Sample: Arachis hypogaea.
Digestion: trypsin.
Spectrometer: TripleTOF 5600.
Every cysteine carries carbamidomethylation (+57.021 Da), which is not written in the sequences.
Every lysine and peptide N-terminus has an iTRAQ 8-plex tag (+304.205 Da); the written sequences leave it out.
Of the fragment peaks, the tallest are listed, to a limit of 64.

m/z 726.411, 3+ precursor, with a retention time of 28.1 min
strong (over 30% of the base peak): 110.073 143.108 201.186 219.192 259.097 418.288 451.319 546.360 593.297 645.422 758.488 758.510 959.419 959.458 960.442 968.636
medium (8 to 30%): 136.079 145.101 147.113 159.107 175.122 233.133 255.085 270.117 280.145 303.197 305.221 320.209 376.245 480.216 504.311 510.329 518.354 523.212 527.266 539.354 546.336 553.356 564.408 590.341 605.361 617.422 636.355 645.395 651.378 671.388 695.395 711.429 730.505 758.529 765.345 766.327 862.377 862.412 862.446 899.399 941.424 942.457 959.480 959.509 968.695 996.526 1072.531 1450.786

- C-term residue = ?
  R, arginine.

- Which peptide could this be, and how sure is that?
  IQVIPLHLPPGDTSTER - almost certain

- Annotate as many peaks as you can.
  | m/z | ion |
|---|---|
| 175.122 | y1 |
| 593.297 | y5 |
| 765.345 | y7 |
| 862.377 | y8 |
| 959.458 | y9 |
| 480.216 | y9^2+ |
| 1072.531 | y10 |
| 418.288 | b1 |
| 546.360 | b2 |
| 645.422 | b3 |
| 758.510 | b4 |
| 968.636 | b6 |
| 553.356 | b7^2+ |
| 941.424 | y9-H2O |
| 518.354 | a2 |
| 617.422 | a3 |
| 110.073 | imm. H |

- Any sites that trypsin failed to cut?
  No missed cleavages.

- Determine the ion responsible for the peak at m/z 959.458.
  mz=959.458; ion=y9; description=the last 9 residues (PPGDTSTER), charge 1+